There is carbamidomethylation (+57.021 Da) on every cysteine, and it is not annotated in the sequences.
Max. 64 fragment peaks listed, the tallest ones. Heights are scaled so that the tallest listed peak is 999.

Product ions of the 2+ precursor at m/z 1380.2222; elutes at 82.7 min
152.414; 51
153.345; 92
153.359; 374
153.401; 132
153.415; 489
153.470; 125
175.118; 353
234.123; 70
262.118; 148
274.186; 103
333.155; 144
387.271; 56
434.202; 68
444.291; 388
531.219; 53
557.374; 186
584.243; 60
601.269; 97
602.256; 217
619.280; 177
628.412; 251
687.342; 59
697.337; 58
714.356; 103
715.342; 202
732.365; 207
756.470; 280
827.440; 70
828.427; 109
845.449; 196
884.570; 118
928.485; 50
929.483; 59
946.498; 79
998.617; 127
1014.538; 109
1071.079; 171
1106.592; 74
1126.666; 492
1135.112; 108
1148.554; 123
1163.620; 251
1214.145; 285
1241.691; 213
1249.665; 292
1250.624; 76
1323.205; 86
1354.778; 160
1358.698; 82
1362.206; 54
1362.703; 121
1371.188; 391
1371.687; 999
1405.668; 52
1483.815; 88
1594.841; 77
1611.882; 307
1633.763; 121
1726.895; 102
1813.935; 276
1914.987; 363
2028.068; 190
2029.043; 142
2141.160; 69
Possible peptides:
1) NFATGGALLTSDQELDQNKQALGLVR 0.99
PTMs: none; Monoisotopic mass: 2758.4250 Da; Intensity explained: 69%; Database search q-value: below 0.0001; Species: Marchantia polymorpha; Precursor neutral mass: 2758.430 Da; Residues whose order the peaks leave open: Q17-N18
Annotated peaks: y1 at 175.118 | y2 at 274.186 | y3 at 387.271 | y4 at 444.291 | y5 at 557.374 | y6 at 628.412 | y7 at 756.470 | y8 at 884.570 | y10 at 1126.666 | y11 at 1241.691 | y12 at 1354.778 | y13 at 1483.815 | y14 at 1611.882 | y15 at 1726.895 | y16 at 1813.935 | y17 at 1914.987 | y18 at 2028.068 | y18^2 at 1014.538 | y19 at 2141.160 | y19^2 at 1071.079 | y20^2 at 1106.592 | y21^2 at 1135.112 | y22^2 at 1163.620 | y23^2 at 1214.145 | y24^2 at 1249.665 | y25^2 at 1323.205 | b2 at 262.118 | b3 at 333.155 | b4 at 434.202 | b7 at 619.280 | b8 at 732.365 | b9 at 845.449 | b10 at 946.498 | b12 at 1148.554 | b14 at 1405.668 | b16 at 1633.763 | y14-17 at 1594.841 | b6-17 at 531.219 | b7-18 at 601.269 | b7-17 at 602.256 | b8-18 at 714.356 | b8-17 at 715.342 | b9-18 at 827.440 | b9-17 at 828.427 | b10-18 at 928.485 | a2 at 234.123

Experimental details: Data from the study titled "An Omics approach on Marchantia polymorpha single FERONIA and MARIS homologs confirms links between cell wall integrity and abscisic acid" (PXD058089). Species: Marchantia polymorpha. Conditions of this sample: run type: fraction series; material: thallus with rhizoids; pooled conditions: Tak-1, Tak-2, Mpfer-1, Mpmri-1; extract: strong cation exchange fractionation; fraction: SCX fraction 8. Proteolysis was carried out with trypsin. Acquisition details: instrument Q Exactive Plus, fragmentation HCD.